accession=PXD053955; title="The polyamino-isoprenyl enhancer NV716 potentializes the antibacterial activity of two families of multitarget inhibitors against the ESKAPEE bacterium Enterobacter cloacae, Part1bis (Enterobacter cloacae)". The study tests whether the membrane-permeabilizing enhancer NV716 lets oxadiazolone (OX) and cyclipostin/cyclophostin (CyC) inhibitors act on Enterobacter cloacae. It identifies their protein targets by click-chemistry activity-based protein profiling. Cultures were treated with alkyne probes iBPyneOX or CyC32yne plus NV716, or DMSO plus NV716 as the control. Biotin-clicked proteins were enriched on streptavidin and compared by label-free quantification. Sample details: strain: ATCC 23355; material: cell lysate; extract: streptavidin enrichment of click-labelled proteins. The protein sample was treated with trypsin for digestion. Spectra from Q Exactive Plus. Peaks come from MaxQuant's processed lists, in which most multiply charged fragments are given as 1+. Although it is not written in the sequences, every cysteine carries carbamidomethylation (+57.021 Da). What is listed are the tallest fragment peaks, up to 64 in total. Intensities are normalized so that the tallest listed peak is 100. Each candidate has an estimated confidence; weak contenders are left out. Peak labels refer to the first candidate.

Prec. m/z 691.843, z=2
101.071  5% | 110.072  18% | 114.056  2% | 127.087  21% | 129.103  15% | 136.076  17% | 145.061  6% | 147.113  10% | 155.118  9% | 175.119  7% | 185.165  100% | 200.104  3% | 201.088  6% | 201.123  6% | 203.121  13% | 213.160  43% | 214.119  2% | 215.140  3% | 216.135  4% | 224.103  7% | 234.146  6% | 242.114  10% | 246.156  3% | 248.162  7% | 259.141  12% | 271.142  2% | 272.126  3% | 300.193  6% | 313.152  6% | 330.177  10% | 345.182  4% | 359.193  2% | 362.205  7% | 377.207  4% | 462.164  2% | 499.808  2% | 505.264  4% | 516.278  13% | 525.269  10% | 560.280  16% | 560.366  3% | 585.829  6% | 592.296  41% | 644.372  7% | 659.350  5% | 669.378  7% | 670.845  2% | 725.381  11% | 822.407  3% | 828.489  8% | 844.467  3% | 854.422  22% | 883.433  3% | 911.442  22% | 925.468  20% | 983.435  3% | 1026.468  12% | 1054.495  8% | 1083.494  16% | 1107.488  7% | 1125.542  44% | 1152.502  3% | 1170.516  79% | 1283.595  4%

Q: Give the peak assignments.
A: 147.11 (y1 +K); 248.16 (y2 +T); 377.21 (y3 +E); 505.26 (y4 +Q); 592.30 (y5 +S); 854.42 (y7 +YV); 911.44 (y8 +G); 1026.47 (y9 +N[+0.9840]); 1083.49 (y10 +G); 1170.52 (y11 +S); 1283.60 (y12 +L); 213.16 (b2 +VL); 300.19 (b3 +S); 129.10 (y1-H2O); 359.19 (y3-H2O); 1152.50 (y11-H2O); 185.17 (a2); 145.06 (SG internal); 201.12 (LS internal); 101.07 (Q immonium); 136.08 (Y immonium)

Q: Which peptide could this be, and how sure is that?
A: VLSGN[+0.9840]GYVSQETK (0.99)

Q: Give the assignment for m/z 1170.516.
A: The ion y11 gives the peak at m/z 1170.516; it corresponds to the last 11 residues (SGNGYVSQETK), charge 1+.

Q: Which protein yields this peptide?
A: LacI family DNA-binding transcriptional regulator (P3S46_19800, A0AAW6NST3), residues 21 to 33 (shared; other genes: 12).

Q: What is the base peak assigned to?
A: For m/z 185.165, the assignment is a2: the first 2 residues (VL), charge 1+, minus CO.

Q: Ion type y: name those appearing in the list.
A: y1, y2, y3, y4, y5, y7, y8, y9, y10, y11 and y12.